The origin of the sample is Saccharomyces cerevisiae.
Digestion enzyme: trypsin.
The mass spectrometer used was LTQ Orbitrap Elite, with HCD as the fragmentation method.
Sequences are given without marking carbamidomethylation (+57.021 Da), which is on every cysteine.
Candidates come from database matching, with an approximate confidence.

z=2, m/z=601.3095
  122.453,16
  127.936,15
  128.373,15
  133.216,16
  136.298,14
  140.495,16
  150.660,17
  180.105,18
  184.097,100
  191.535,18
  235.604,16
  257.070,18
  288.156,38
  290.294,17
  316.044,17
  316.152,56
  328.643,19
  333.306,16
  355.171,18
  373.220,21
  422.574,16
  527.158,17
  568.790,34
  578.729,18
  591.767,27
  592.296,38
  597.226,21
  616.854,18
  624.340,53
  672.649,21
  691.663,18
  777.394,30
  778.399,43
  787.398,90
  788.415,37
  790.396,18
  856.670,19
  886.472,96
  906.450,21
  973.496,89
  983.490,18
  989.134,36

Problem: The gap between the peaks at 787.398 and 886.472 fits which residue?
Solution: gap=99.074; residue=valine (V); residue mass=99.068

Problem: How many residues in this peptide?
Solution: 9 residues in total.

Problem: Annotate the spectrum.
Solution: 288.156 -> a2+ | 316.152 -> b2+ | 592.296 -> p-H2O++ | 624.340 -> y5+ | 787.398 -> y6+ | 886.472 -> y7+ | 973.496 -> y8+

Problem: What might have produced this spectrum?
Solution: {"K[Succinyl]SVYSNLYK": "very likely, 90%"}